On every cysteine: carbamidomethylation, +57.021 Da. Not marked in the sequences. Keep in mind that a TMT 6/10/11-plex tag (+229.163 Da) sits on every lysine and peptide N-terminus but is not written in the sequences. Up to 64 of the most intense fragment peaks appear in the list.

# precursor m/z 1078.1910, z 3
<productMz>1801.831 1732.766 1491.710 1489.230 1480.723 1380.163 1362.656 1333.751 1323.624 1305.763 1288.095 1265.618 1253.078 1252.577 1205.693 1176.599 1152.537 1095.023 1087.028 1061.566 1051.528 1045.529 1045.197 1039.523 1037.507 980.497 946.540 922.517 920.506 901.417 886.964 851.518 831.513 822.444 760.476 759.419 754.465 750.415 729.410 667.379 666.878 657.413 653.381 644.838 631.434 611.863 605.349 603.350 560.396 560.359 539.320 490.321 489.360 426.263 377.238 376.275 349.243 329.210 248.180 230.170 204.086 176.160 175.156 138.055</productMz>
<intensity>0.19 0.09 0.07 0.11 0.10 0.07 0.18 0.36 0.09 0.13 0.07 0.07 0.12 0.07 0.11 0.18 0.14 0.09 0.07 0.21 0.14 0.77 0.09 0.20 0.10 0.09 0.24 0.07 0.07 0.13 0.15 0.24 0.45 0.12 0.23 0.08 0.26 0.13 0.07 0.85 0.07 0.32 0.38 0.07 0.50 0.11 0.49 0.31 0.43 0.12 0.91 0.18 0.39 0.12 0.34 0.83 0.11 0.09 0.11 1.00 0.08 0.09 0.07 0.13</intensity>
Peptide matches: {"FIDKDQQPSGS(ph)EGEDDDAEAALK": "about even", "FIDKDQQPS(ph)GSEGEDDDAEAALK": "about even"}
The peaks do not settle the modification site.
Measured neutral mass: 3231.551 Da
Labelled peaks for the first candidate:
376.275 y1
489.360 y2
560.396 y3
631.434 y4
760.476 y5
831.513 y6
946.540 y7
1061.566 y8
1176.599 y9
1362.656 y11
1491.710 y12
377.238 b1
490.321 b2
605.349 b3
539.320 b5++
1205.693 b6
603.350 b6++
1333.751 b7
667.379 b7++
759.419 b9++
1801.831 y16-H3PO4
901.417 y16-H3PO4++
1265.618 y20-H3PO4++
750.415 b9-H2O++
822.444 b11-H3PO4++
886.964 b12-H3PO4++
1037.507 b15-H3PO4++
1095.023 b16-H3PO4++
1152.537 b17-H3PO4++
1252.577 b19-H3PO4++
1288.095 b20-H3PO4++
1323.624 b21-H3PO4++
1380.163 b22-H3PO4++
349.243 a1
1305.763 a7
1045.529 precursor-H3PO4+++
729.410 int KDQQ
230.170 whole tag
1253.078 b19-H3PO4++ M+1

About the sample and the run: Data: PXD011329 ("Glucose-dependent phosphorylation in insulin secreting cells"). The origin of the sample is Rattus norvegicus. Recorded for this sample: strain: INS-1E; material: cell lysate; medium: Krebs-Ringer bicarbonate HEPES buffer; extract: TiO2 phosphopeptide-enriched; multiplexed conditions: high glucose 16.7 mM and low glucose 2.5 mM at 5, 30 and 60 min. Digestion was done with trypsin. Acquisition was done on LTQ Orbitrap Elite.